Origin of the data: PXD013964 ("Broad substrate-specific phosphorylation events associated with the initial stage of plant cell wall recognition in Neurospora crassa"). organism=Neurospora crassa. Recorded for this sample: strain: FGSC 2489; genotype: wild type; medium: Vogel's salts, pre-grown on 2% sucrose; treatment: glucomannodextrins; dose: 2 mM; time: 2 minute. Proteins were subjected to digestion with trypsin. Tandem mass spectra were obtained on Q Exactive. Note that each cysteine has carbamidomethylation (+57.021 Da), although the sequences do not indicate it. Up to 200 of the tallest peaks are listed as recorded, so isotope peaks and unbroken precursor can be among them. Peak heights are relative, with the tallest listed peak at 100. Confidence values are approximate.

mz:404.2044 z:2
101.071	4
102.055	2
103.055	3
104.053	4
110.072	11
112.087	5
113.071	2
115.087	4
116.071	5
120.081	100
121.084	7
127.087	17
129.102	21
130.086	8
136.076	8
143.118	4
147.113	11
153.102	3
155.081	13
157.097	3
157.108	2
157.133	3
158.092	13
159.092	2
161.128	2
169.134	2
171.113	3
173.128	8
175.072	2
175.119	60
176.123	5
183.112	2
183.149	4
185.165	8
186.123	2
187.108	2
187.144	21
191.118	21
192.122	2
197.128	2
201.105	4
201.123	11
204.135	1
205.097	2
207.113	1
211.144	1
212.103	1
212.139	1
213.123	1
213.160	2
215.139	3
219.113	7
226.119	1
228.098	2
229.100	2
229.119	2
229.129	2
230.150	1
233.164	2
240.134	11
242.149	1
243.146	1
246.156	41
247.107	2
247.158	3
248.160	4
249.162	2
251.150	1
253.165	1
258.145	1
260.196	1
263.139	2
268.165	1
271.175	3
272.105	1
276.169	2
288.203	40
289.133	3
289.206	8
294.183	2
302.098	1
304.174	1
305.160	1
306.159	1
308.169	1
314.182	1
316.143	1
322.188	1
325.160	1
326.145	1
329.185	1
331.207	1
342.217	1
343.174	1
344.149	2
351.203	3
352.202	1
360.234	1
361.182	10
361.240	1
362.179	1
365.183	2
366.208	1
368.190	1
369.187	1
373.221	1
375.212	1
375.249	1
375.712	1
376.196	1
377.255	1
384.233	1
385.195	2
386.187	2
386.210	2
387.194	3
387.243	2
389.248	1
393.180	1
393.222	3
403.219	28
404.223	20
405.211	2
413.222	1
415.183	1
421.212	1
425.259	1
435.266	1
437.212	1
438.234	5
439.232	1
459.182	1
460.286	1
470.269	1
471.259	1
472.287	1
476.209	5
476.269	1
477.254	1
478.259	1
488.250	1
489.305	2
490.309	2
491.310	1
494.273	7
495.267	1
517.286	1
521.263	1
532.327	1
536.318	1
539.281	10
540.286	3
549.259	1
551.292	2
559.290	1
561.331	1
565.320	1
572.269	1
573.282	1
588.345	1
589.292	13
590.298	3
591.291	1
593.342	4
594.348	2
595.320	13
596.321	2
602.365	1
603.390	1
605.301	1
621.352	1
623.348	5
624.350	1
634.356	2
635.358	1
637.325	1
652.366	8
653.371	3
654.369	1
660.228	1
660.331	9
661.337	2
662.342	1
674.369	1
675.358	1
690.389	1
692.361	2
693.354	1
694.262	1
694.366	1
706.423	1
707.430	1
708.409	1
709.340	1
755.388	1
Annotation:
* 175.119 = y1
* 246.156 = y2
* 361.182 = y3
* 476.209 = y4
* 589.292 = y5
* 660.331 = y6
* 219.113 = b2
* 157.108 = y1-H2O
* 158.092 = y1-NH3
* 229.129 = y2-NH3
* 343.174 = y3-H2O
* 459.182 = y4-NH3
* 572.269 = y5-NH3
* 201.105 = b2-H2O
* 191.118 = a2
* 201.123 = internal LD-CO
* 229.119 = internal LD
* 302.098 = internal DDA
* 415.183 = internal ALDD
* 112.087 = imm(R-NH3)
* 120.081 = imm(F)
* 121.084 = imm(F) M+1
* 176.123 = y1 M+1
* 192.122 = a2 M+1
* 247.158 = y2 M+1
* 590.298 = y5 M+1
* 661.337 = y6 M+1
* 662.342 = y6 M+2
Best candidate: FALDDAR, probability 99%
PTMs: none; Calculated mass: 806.3923 Da; Explained intensity: 41%; Bond coverage: 6 of 6; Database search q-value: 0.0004; Protein's organism: Neurospora crassa; Measured neutral mass: 806.394 Da; Order taken from the database: none